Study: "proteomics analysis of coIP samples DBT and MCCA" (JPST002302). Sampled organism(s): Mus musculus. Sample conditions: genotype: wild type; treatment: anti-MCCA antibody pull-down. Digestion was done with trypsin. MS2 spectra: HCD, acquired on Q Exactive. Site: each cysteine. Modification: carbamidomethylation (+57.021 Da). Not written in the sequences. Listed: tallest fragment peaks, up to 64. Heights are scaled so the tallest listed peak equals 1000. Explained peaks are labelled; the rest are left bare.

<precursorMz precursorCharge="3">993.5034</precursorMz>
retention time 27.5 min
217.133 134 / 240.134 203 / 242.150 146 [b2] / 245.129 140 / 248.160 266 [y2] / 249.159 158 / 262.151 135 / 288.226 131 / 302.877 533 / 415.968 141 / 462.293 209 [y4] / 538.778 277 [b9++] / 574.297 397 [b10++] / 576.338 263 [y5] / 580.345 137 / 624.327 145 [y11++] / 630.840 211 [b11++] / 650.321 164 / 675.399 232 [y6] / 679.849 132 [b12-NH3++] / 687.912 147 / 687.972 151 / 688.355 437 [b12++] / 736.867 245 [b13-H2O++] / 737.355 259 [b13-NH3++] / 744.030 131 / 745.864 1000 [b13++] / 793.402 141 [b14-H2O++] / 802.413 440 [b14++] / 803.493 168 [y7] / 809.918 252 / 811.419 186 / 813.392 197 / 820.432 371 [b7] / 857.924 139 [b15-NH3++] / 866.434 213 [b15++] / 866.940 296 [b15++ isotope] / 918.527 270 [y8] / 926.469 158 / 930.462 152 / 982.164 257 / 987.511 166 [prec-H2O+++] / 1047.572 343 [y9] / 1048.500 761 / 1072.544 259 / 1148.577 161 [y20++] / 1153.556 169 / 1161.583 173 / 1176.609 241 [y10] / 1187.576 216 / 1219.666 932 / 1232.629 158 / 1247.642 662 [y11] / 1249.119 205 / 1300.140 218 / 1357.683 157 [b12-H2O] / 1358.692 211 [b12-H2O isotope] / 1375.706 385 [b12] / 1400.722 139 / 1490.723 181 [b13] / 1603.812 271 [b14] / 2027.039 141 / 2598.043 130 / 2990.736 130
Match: (+42.01)-KALQEAHQQALDDLQAEEDKVNTLTK
Conf.: 85%
Could also be: another sequence or form, probability 15%
Precursor error: -3.7 ppm; Explained intensity: 56%; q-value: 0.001